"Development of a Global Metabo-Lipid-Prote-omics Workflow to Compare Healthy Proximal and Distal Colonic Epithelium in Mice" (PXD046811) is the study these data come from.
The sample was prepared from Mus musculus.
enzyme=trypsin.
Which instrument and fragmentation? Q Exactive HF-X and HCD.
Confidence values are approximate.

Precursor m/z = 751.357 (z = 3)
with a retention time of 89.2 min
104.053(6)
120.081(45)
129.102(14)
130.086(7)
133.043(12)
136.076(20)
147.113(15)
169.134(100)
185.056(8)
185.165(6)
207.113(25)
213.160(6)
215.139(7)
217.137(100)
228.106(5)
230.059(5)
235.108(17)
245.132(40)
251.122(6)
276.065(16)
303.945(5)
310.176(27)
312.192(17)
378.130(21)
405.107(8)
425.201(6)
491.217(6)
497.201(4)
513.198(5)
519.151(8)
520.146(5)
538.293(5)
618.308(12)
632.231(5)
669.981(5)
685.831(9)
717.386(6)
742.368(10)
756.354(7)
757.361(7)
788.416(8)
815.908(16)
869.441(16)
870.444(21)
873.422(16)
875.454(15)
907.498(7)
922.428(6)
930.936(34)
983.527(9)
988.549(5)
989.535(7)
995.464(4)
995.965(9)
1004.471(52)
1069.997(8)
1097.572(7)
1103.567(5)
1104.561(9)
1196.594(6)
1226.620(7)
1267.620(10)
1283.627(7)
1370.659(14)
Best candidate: LMFN(deam)DFLSSSSDKQNNLYK, probability 0.99
Mods: deamidation on N4 | Share of listed intensity explained: 54% | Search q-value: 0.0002 | From protein: Hydroxymethylglutaryl-CoA synthase, mitochondrial (Hmgcs2, P54869) | Location: 315-333 | Organism: Mus musculus
What each peak is: imm M at 104.053, imm F at 120.081, y1-H2O at 129.102, y1-NH3 at 130.086, imm Y at 136.076, y1 at 147.113, a2 at 217.137, b2 at 245.132, y2 at 310.176, internal FN(deam)D at 378.130, internal N(deam)DFL at 491.217, y17+++ at 669.981, y12++ at 685.831, y13++ at 742.368, y14++ at 815.908, y15++ at 873.422, y7 at 907.498, y16-NH3++ at 922.428, y16++ at 930.936, y17-H2O++ at 995.464, y17-NH3++ at 995.965, y17++ at 1004.471, y18++ at 1069.997, y10 at 1196.594, y11 at 1283.627, y12 at 1370.659